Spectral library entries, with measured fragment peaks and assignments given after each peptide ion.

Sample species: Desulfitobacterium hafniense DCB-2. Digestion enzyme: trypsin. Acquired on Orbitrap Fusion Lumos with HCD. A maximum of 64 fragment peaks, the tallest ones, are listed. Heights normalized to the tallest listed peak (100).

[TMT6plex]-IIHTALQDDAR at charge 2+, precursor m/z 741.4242
(246.158; 100) y2
(230.172; 73) intact tag
(343.258; 55) b1
(456.343; 37) b2
(1026.504; 36) y9
(315.262; 36) a1
(1139.589; 33) y10
(361.186; 27) y3
(1324.711; 25)
(889.445; 24) y8
(175.121; 22) y1
(1323.711; 20)
(1326.721; 20)
(593.403; 19) b3
(788.396; 14) y7
(1236.688; 13) b9
(765.489; 11) b5
(694.452; 11) b4
(110.072; 10) immonium H
(251.153; 9) internal IH
(158.094; 9) y1-NH3
(239.116; 9) internal HT
(1252.673; 8)
(565.408; 8) a3
(338.724; 8)
(229.132; 8) y2-NH3
(428.348; 8) a2
(347.730; 7)
(383.249; 7) b5^2
(878.574; 7) b6
(374.243; 6) b5-H2O^2
(423.239; 6) internal IHTA
(1121.661; 6) b8
(781.354; 6)
(717.359; 5) y6
(297.205; 5)
(747.478; 5) b5-H2O
(342.274; 5)
(650.425; 5)
(1309.699; 5)
(188.161; 4)
(1306.690; 4)
(352.201; 4) internal IHT
(604.274; 4) y5
(536.324; 4)
(618.849; 3) b9^2
(732.419; 3) prec-H2O^2
(1009.480; 3) y9-NH3
(405.228; 3)
(186.155; 3)
(344.160; 3) y3-NH3
(173.151; 3)
(1008.494; 3) y9-H2O
(361.235; 3)
(476.214; 3) y4
(676.440; 3) b4-H2O
(1006.633; 3) b7
(359.123; 3) internal QDD
(1079.559; 3)
(666.457; 3) a4
(894.439; 3)
(666.326; 3)
(211.121; 3) internal HT-CO
(310.154; 3) internal HTA
ID confidence: 99%

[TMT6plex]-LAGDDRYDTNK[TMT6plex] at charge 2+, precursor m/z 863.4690
(230.172; 100) intact tag
(1135.568; 47) b8
(1567.805; 45)
(591.372; 39) y3
(854.957; 38) prec-NH3^2
(1571.810; 33)
(586.345; 31) b4
(570.801; 30) y7^2
(701.373; 30) b5
(1570.813; 28)
(343.257; 27) b1
(1140.594; 26) y7
(1368.670; 26)
(513.287; 24) y6^2
(1550.781; 21)
(1025.567; 21) y6
(1118.541; 19) b8-NH3
(315.262; 17) a1
(854.464; 17) prec-H2O^2
(1351.645; 17)
(376.279; 16) y1
(1553.790; 15)
(414.295; 14) b2
(869.463; 13) y5
(1383.681; 13) y10
(833.453; 12)
(550.230; 12) internal DDRY
(1496.766; 12)
(684.839; 11)
(568.288; 11) b8^2
(706.399; 11) y4
(815.453; 11)
(982.466; 10)
(1350.659; 9) b10
(857.476; 9) b6
(490.323; 9) y2
(1063.582; 9)
(783.333; 9)
(1123.568; 8) y7-NH3
(1008.540; 8) y6-NH3
(435.202; 8) internal DRY
(188.161; 8)
(668.305; 7)
(986.474; 7)
(842.459; 7)
(840.450; 7) b6-NH3
(867.439; 7)
(985.477; 6)
(676.326; 6)
(1037.566; 6)
(846.443; 6)
(992.544; 5)
(173.151; 5)
(255.111; 5)
(1508.769; 5)
(176.161; 5)
(1549.796; 5)
(718.400; 5)
(1312.644; 5) y9
(159.134; 5)
(471.317; 5) b3
(504.774; 5) y6-NH3^2
(186.154; 5)
(1507.771; 5)
ID confidence: 99%